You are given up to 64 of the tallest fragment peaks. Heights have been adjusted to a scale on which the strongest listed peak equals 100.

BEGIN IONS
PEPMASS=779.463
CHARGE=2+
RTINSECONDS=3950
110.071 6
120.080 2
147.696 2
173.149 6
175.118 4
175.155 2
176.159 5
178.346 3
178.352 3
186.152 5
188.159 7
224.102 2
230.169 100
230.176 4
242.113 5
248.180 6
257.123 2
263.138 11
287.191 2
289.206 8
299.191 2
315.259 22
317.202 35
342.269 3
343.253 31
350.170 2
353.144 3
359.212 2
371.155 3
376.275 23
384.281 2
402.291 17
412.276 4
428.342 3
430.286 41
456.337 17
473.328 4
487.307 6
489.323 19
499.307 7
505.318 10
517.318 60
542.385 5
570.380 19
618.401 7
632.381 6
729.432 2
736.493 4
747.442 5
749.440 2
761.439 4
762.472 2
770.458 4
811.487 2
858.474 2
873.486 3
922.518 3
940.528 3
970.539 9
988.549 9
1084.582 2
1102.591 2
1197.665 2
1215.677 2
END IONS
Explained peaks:
m/z 230.169: tag ion
m/z 343.253: b1
m/z 376.275: y1
m/z 315.259: a1
m/z 505.318: y2
m/z 618.401: y3
m/z 487.307: b3
m/z 770.458: precursor-H2O(2+)
m/z 922.518: b8-H2O
m/z 940.528: b8
m/z 1197.665: y10-H2O
m/z 1215.677: y10
Candidate peptides: {"(tmt)-LGSGPAIDLEK(tmt)": "90%"}
PTMs: a TMT 6/10/11-plex tag on the N-terminus and a TMT 6/10/11-plex tag on K11
Calculated monoisotopic mass: 1556.9180 Da
Bonds covered: 5 of 10
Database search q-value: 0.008
Measured neutral mass: 1556.911 Da

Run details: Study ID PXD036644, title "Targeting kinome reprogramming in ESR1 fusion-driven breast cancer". Organisms in this study: Homo sapiens and Mus musculus. Recorded for this sample: material: patient-derived xenograft tumor; clinical group: ER-positive breast cancer; fraction: 04. The peptides result from digestion with trypsin. How were the spectra acquired? On LTQ Orbitrap, using HCD.